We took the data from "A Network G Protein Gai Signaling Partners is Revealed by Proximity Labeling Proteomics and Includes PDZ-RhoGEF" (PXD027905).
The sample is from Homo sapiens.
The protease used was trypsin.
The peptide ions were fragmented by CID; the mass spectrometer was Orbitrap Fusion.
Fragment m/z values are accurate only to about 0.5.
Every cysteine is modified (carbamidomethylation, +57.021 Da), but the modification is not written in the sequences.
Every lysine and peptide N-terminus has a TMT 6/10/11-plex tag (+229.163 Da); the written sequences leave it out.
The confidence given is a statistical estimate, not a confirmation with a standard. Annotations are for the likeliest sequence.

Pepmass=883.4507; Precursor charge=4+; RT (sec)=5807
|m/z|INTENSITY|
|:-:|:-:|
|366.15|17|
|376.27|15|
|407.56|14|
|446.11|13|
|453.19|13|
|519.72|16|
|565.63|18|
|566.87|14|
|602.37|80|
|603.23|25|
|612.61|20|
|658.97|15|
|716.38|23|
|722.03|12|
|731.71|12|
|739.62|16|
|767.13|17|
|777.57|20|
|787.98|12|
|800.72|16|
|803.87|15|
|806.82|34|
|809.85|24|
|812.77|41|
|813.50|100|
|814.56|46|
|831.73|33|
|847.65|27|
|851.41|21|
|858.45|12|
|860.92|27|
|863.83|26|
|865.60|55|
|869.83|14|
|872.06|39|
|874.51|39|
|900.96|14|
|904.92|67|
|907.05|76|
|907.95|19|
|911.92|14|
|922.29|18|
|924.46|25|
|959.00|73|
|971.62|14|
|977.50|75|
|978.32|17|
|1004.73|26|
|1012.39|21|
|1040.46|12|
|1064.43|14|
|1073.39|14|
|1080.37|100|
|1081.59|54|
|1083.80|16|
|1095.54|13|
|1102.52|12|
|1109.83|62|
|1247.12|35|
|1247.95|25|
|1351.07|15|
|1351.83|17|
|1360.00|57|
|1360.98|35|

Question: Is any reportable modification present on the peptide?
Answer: The answer is no.

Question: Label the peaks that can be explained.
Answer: 376.27 is y1 +K, 602.37 is y3 +PE, 716.38 is y4 +N, 813.50 is y5 +P, 1095.54 is y8 +GPQ, 1012.39 is y17^2, 847.65 is b14^2, 911.92 is b15^2 +E, 1004.73 is b17^2 +GQ, 1073.39 is b18^2 +H, 812.77 is b21^3 +SGF, 1247.12 is b22^2 +G, 1360.00 is b24^2 +PQ, 907.05 is b24^3, 977.50 is b26^3 +PN, 924.46 is y6-NH3, 603.23 is y3 isotope, 814.56 is y5 isotope

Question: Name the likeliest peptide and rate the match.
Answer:
1) RPFAVTTQSFGSNAEGQHSGFGPQPNPEK [0.99]

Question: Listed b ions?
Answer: b14, b15, b17, b18, b21, b22, b24 and b26.